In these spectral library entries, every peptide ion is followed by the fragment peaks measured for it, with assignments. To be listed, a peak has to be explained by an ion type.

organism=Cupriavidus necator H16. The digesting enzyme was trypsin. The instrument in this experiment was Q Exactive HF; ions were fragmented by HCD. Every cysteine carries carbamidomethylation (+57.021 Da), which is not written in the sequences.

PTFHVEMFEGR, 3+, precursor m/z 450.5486
102.06 166 Imm-E
104.05 154 Imm-M
110.07 659 Imm-H
120.08 441 Imm-F
158.09 83 y(1)-NH3
171.11 200 a(2)
175.12 150 y(1)
181.10 42 y(3)^2+
199.11 87 b(2)
201.12 96 int. VE-CO
209.14 149 int. HV-CO
215.11 65 y(2)-NH3
221.13 183 int. TF-CO
229.12 101 int. VE
232.14 615 y(2)
237.13 196 int. HV
242.12 272 b(4)^2+
249.12 59 int. TF
254.63 61 y(4)^2+
257.14 119 int. FH-CO
277.12 60 int. FE
285.13 235 int. FH
291.66 154 b(5)^2+
328.17 68 b(3)-H2O
343.17 46 y(3)-H2O
344.16 45 y(3)-NH3
346.18 60 b(3)
356.18 473 b(6)^2+
361.18 418 y(3)
366.18 45 int. HVE
368.17 90 int. TFH-H2O
384.20 73 int. FHV
386.18 394 int. TFH
421.70 46 b(7)^2+
455.24 311 a(4)
465.22 49 b(4)-H2O
483.24 688 b(4)
485.25 79 int. TFHV
493.73 43 y(8)-H2O^2+
502.73 621 y(8)^2+
508.25 714 y(4)
513.25 52 int. FHVE
576.27 121 y(9)^2+
582.30 110 b(5)
626.79 213 y(10)^2+
639.29 848 y(5)
711.35 150 b(6)
750.32 186 y(6)-H2O
768.33 999 y(6)
842.39 71 b(7)
867.40 593 y(7)
1004.46 157 y(8)
How sure: firm

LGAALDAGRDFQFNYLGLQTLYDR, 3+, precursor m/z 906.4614
200.10 64 int. GAA
242.15 217 b(3)
250.12 34 int. NY-CO
262.12 56 int. FN
278.11 33 int. NY
285.19 113 a(4)
290.15 39 y(2)
313.19 190 b(4)
398.28 82 a(5)
425.18 31 int. FNY
426.27 50 b(5)
453.21 105 y(3)
541.30 43 b(6)
566.29 86 y(4)
608.31 97 b(12)^2+
667.34 205 y(5)
681.84 56 b(13)^2+
730.35 40 b(14)-NH3^2+
738.87 131 b(14)^2+
777.39 29 y(6)-H2O
778.38 52 y(6)-NH3
795.40 217 y(6)
820.40 142 b(15)^2+
908.48 123 y(7)
940.49 51 b(10)
948.49 34 y(8)-NH3
965.51 999 y(8)
1053.53 72 y(17)^2+
1078.59 478 y(9)
1087.56 83 b(11)
1089.04 154 y(18)^2+
1138.04 55 y(19)-NH3^2+
1146.56 264 y(19)^2+
1194.59 35 y(20)-NH3^2+
1203.10 183 y(20)^2+
1215.62 166 b(12)
1238.62 79 y(21)^2+
1241.65 152 y(10)
1302.65 60 y(23)^2+
1334.69 29 a(13)
1355.70 122 y(11)
1362.68 78 b(13)
1476.72 98 b(14)
1502.77 66 y(12)
1639.79 64 b(15)
How sure: firm